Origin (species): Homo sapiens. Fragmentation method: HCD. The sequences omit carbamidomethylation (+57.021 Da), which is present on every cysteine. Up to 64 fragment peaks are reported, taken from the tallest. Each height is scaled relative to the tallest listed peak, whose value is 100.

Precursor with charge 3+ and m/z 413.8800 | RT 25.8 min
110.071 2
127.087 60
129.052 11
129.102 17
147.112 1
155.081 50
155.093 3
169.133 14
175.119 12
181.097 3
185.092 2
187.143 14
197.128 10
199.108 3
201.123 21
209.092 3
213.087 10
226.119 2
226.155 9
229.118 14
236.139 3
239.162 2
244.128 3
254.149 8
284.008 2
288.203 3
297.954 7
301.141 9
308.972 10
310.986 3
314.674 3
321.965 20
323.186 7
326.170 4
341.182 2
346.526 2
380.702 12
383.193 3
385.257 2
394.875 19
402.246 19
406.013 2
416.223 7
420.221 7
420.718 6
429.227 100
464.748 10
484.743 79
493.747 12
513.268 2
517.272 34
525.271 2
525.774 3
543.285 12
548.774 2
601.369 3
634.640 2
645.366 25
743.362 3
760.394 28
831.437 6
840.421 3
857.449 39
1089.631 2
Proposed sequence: GPVEPDKDNIR (99%)
Precursor error: -5.9 ppm
Matched intensity: 80%
Backbone bonds with an ion: 10 of 10
Protein: Glycylpeptide N-tetradecanoyltransferase 1 (NMT1, P30419)
Measured neutral mass: 1238.618 Da
Residues whose order the peaks leave open: none
Fragment ions:
127.09,a2
155.08,b2
169.13,internal PV-CO
175.12,y1
185.09,internal PD-CO
197.13,internal PV
201.12,internal VE-CO
213.09,internal PD
226.16,a3
229.12,internal VE
236.14,b3-H2O
244.13,internal DK
254.15,b3
288.20,y2
314.67,y5-NH3++
323.19,y5++
326.17,internal PVE
341.18,internal PDK
380.70,y6++
383.19,b4
394.88,y10+++
402.25,y3
420.22,y7-H2O++
420.72,y7-NH3++
429.23,y7++
484.74,y8-H2O++
493.75,y8++
517.27,y4
543.29,y9++
645.37,y5
743.36,y6-NH3
760.39,y6
840.42,y7-NH3
857.45,y7